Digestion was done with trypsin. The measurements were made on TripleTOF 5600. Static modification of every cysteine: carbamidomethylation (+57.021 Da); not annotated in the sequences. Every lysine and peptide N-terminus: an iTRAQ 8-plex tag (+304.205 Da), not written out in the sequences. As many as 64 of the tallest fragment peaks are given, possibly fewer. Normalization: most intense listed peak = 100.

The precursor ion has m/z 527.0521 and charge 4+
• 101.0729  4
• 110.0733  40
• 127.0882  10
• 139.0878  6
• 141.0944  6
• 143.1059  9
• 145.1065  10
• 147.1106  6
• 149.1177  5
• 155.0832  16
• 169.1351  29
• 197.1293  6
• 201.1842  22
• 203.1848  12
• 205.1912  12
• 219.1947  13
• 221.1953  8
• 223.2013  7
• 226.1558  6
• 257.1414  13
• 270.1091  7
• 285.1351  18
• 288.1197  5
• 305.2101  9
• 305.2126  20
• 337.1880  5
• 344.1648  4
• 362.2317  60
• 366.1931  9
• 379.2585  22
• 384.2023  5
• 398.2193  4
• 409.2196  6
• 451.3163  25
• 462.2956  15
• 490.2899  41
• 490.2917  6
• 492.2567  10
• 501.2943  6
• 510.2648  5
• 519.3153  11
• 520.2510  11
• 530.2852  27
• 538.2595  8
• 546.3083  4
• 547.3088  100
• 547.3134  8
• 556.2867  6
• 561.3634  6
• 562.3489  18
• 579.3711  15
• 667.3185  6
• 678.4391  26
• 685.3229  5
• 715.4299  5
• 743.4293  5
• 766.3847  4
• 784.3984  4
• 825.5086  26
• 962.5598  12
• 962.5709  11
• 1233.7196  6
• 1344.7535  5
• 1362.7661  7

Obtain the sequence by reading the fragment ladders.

The precursor ion (m/z 527.0521, charge 4+) has a neutral mass of 2104.179 Da.

y ions, from the C-terminus, starting at water plus a proton (19.018):
y1 451.3163: +432.2985 = K(+304.21)
y2 579.3711: +128.0548 = Q
y3 678.4391: +99.0680 = V
y4 825.5086: +147.0695 = F
y5 962.5709: +137.0623 = H
y? 1233.7196: +271.1487 = residues left unassigned
y? 1362.7661: +129.0465 = E
Subtracting the last y ion from MH+: 742.42 = residues left unassigned

The b ions, taken from the N-terminus, build up from a proton (1.007):
b1 362.2317: +361.2244 = G with the terminal +304.21
b2 490.2917: +128.0600 = Q
b3 547.3134: +57.0217 = G
b5 743.4293: +196.1159 = a mass that would fit P + V

These steps get as far as GQG<196.1159>E<271.1487>HFVQK, leaving the gaps open.

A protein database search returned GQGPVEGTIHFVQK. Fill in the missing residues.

196.1159 Da is PV, whose residues add up to 196.121.
271.1487 Da is GTI, whose residues add up to 271.153.
Its calculated mass is 2104.189 Da, and the precursor gives 2104.179.

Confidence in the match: high, 99%
Annotated peaks:
- b1, 362.2317
- H immonium, 110.0733
- b3-NH3, 530.2852
- y4, 825.5086
- y3, 678.4391
- y1, 451.3163
- y2-NH3, 562.3489
- y2, 579.3711
- a2, 462.2956
- y5, 962.5709
- a3, 519.3153
- intact tag, 305.2101
- b3, 547.3134
- y9, 1362.7661
- int(EGT-H2O), 270.1091
- int(GTIH), 409.2196
- y8, 1233.7196
- b2, 490.2917
- y2-H2O, 561.3634
- b5, 743.4293
- int(EGT), 288.1197
- y9-H2O, 1344.7535
- int(HFV), 384.2023
- int(IHF), 398.2193